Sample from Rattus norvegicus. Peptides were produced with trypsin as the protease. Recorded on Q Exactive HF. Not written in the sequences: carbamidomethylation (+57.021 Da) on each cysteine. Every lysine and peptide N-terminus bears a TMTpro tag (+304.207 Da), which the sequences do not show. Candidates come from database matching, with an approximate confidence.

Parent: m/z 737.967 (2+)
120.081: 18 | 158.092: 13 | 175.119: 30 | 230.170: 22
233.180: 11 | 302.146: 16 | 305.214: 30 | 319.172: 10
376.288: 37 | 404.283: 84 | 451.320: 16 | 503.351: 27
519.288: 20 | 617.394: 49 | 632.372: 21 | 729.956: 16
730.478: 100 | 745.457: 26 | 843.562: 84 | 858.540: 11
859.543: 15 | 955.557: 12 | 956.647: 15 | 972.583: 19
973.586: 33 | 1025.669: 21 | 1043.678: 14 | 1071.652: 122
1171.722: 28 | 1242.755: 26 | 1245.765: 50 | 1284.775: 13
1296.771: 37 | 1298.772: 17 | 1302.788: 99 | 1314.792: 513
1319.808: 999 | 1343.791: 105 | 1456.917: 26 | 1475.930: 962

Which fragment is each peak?
y1+ 175.119, y3+ 319.172, y5+ 519.288, y6+ 632.372, y7+ 745.457, y8+ 858.540, y9+ 972.583, y10+ 1071.652, b1+ 404.283, b2+ 503.351, b3+ 617.394, b4+ 730.478, b5+ 843.562, b6+ 956.647, b7+ 1043.678, y1-NH3+ 158.092, y3-NH3+ 302.146, y9-NH3+ 955.557, b7-H2O+ 1025.669, a1+ 376.288, intact tag 305.214

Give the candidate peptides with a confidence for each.
1. VVNLLLSLSGR, 99%

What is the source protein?
Protein Shroom2 (Shroom2, Q7TP36), residues 1305 to 1315 (not unique: other genes encoding it, 2).

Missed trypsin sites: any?
No, none.

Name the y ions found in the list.
y1, y3, y5, y6, y7, y8, y9 and y10.